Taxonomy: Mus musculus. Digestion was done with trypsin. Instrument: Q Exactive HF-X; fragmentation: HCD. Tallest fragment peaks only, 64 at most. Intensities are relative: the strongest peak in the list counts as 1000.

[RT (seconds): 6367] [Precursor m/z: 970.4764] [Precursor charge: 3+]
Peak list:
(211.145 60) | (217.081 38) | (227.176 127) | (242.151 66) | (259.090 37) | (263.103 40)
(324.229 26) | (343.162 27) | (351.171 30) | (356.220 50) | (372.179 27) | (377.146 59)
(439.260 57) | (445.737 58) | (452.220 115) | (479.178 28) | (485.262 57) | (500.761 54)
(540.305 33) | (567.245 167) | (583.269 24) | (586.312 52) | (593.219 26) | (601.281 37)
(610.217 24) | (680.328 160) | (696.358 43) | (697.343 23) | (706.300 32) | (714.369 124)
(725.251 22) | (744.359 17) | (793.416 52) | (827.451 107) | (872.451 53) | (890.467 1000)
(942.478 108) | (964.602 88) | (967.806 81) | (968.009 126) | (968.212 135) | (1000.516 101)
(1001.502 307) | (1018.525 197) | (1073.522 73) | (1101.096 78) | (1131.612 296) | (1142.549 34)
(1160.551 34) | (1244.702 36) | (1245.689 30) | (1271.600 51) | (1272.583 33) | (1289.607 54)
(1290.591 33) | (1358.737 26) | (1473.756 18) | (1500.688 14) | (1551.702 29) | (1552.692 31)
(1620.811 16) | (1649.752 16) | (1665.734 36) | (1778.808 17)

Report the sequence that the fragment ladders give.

The 3+ precursor ion, m/z 970.4764, has neutral mass 2908.407 Da.

y series, C-terminal end first, starting from the mass of water plus a proton (19.018):
y? 351.171: +332.153 = an open gap
y? 452.220: +101.049 = T
y? 567.245: +115.025 = D
y? 680.328: +113.083 = L/I
y? 793.416: +113.088 = L/I
y? 890.467: +97.051 = P
y? 1018.525: +128.058 = Q
y? 1131.612: +113.087 = L/I
y? 1244.702: +113.090 = L/I
y? 1358.737: +114.035 = N
y? 1473.756: +115.019 = D
Final y -> MH+: 1435.66 = an open gap

b series, read from the N-terminus, starting from a proton (1.007):
b2 227.176: +226.169 = a mass that would fit L/I + L/I
b3 356.220: +129.044 = E
b4 485.262: +129.042 = E
b5 586.312: +101.050 = T
b6 714.369: +128.057 = Q
b7 827.451: +113.082 = L/I
b8 942.478: +115.027 = D
b9 1073.522: +131.044 = M
b10 1160.551: +87.029 = S
b11 1289.607: +129.056 = E
b13 1551.702: +262.095 = a gap consistent with D + F, or M + M
b14 1665.734: +114.032 = N
b15 1778.808: +113.074 = L/I

Joining the ladders at b 1289.607 and y 1473.756: 147.06 = F

From these steps alone: [gap 226.169]EETQLDMSEFDNLLQPLLDT[gap 332.153]. Each L may be isoleucine.

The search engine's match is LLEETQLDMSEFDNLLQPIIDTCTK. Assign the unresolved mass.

226.169 = LL (calculated 226.168)
332.153 = CTK (calculated 332.152)
Calculated mass 2908.409 Da; observed 2908.407 Da.

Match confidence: 99%
Fragment annotation: 211.145 int. PI, 217.081 int. SE, 227.176 b2, 242.151 int. QL, 263.103 int. FD, 324.229 int. PII, 343.162 int. DNL, 351.171 y3, 356.220 b3, 372.179 int. LEE, 377.146 int. FDN, 439.260 int. PIID, 445.737 y8^2, 452.220 y4, 479.178 int. SEFD, 485.262 b4, 500.761 y9-H2O^2, 540.305 int. PIIDT, 567.245 y5, 586.312 b5, 680.328 y6, 696.358 b6-H2O, 697.343 b6-NH3, 714.369 b6, 793.416 y7, 827.451 b7, 872.451 y8-H2O, 890.467 y8, 942.478 b8, 1000.516 y9-H2O, 1001.502 y9-NH3, 1018.525 y9, 1073.522 b9, 1131.612 y10, 1142.549 b10-H2O, 1160.551 b10, 1244.702 y11, 1272.583 b11-NH3, 1289.607 b11, 1358.737 y12, 1473.756 y13, 1551.702 b13, 1552.692 b13+i, 1665.734 b14, 1778.808 b15